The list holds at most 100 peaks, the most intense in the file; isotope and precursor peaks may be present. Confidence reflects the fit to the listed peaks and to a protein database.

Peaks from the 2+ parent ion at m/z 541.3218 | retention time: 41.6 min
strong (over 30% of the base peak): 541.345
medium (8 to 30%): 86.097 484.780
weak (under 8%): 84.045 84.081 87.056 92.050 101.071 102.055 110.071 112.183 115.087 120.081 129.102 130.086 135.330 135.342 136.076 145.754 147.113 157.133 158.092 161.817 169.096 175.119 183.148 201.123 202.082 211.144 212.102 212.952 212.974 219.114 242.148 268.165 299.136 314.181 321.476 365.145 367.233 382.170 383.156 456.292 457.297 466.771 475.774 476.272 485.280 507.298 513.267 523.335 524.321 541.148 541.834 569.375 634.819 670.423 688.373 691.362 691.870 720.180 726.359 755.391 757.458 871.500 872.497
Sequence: IPNSTIPALR
Certainty: 99%
Formula: C48H84N14O14
Calculated mass: 1080.6291 Da
Precursor mass error: -0.1 ppm
Bonds covered: 7 of 9
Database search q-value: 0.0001
Species: Bos taurus
Precursor neutral mass: 1080.629 Da
Peak identities:
m/z 175.119: y1
m/z 456.292: y4
m/z 569.375: y5
m/z 670.423: y6
m/z 757.458: y7
m/z 871.500: y8
m/z 484.780: y9++
m/z 211.144: b2
m/z 513.267: b5
m/z 158.092: y1-NH3
m/z 475.774: y9-H2O++
m/z 476.272: y9-NH3++
m/z 183.148: a2
m/z 169.096: int PA
m/z 202.082: int NS
m/z 212.102: int PN
m/z 299.136: int PNS
m/z 86.097: L/I immonium
m/z 87.056: N immonium
m/z 457.297: y4 isotope
m/z 485.280: y9++ isotope
m/z 872.497: y8 isotope

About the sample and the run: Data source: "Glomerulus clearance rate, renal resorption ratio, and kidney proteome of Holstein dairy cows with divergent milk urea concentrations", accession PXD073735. Source organism: Bos taurus. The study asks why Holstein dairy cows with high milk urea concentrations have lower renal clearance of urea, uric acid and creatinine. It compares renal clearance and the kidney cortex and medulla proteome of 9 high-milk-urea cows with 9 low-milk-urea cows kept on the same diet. The proteins were cleaved with trypsin. The data come from Q Exactive HF.